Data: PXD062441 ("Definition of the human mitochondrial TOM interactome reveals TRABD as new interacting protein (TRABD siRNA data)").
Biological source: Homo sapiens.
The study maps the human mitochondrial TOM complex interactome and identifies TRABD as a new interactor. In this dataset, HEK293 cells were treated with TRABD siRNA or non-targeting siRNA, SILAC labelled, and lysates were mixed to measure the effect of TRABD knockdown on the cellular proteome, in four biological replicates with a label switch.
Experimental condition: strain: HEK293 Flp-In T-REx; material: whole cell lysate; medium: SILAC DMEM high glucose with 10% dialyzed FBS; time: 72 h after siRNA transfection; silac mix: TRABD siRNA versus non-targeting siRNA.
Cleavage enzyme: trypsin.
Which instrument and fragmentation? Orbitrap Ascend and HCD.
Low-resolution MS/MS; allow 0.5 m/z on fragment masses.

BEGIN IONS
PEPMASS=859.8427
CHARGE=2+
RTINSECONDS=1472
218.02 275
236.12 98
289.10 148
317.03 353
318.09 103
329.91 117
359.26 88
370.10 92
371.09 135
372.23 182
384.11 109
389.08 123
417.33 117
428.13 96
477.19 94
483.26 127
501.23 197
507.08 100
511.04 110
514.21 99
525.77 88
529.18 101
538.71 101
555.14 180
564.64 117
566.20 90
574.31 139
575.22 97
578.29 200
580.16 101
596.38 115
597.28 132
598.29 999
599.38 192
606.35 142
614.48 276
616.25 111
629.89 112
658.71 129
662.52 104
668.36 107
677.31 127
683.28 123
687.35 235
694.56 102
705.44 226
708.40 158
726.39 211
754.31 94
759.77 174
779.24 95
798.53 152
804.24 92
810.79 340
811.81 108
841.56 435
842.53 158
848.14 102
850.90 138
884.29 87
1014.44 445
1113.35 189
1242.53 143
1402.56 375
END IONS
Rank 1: C(cam)GVC(cam)EVC(cam)QQPEC(cam)GK(+8) - 0.99
Elemental formula: C59[13C]6H107N19[15N]2O25S4; Error: -3.7 ppm; Cleavages seen: 9 of 13; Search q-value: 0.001
Fragment assignments: 598.29 y5+; 1014.44 y8+; 1402.56 y11+; 317.03 b3+; 218.02 b2+; 687.35 b6-H2O+; 726.39 y6+; 578.29 a5+; 501.23 y4+; 599.38 y5+ isotope; 1113.35 y9+; 372.23 y3+; 289.10 a3+; 1242.53 y10+; 606.35 b5+; 850.90 prec-H2O++; 483.26 y4-H2O+; 677.31 a6+; 477.19 b4+